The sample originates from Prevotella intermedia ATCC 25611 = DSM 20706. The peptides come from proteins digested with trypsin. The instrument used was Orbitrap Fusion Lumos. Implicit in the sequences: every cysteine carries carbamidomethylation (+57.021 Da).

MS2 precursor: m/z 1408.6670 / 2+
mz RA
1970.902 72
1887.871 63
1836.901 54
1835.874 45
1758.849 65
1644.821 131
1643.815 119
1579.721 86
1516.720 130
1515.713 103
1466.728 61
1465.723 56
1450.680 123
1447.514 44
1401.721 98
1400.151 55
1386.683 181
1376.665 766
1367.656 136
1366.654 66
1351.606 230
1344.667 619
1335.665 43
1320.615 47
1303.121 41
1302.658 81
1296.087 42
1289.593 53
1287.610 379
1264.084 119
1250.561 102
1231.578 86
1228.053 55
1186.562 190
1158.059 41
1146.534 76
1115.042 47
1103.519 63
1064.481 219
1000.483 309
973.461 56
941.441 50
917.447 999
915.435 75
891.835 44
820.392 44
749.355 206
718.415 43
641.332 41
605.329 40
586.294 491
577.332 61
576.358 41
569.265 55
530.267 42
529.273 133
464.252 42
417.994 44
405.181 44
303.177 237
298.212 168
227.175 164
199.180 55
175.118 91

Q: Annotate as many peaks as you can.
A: y(1) +R = 175.118; y(2) +Q = 303.177; y(4) +PE = 529.273; y(5) +G = 586.294; y(6) +Y = 749.355; y(7) +A = 820.392; y(8) +P = 917.447; y(9) +M[Oxidation] = 1064.481; y(10) +W = 1250.561; y(11) +T = 1351.606; y(12) +V = 1450.680; y(13) +E = 1579.721; b(2) +IL = 227.175; b(3) +A = 298.212; b(6) +YSG = 605.329; b(7) +L = 718.415; b(12) = 1366.654; b(13) +V = 1465.723; y(5)-NH3 = 569.265; y(9)-CH4SO = 1000.483; y(10)-CH4SO = 1186.562; y(11)-CH4SO = 1287.610; y(12)-CH4SO = 1386.683; y(13)-CH4SO = 1515.713; y(14)-CH4SO = 1643.815; y(15)-CH4SO = 1758.849; b(12)-CH4SO = 1302.658; b(13)-CH4SO = 1401.721; b(16)-H2O++ = 941.441; a(2) = 199.180; a(6) = 577.332; precursor-CH4SO++ = 1376.665; precursor-NH3++ = 1400.151; int SGLM[Oxidation] = 405.181; b(13) M+1 = 1466.728; y(13)-CH4SO M+1 = 1516.720; y(14)-CH4SO M+1 = 1644.821

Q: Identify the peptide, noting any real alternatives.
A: ILAYSGLM[Oxidation]EDKEVTWM[Oxidation]PAYGPEQR
Confidence: 99%

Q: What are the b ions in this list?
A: b2, b3, b6, b7, b12 and b13.

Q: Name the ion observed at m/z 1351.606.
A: mz=1351.606; ion=y(11); description=the last 11 residues (TWMPAYGPEQR), charge 1+

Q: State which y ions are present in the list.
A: y1, y2, y4, y5, y6, y7, y8, y9, y10, y11, y12 and y13.

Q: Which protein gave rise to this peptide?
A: 2-oxoglutarate ferredoxin oxidoreductase subunit gamma (CLI71_07815, A0A0S3UI80), residues 21 to 44 (shared; other genes: 4).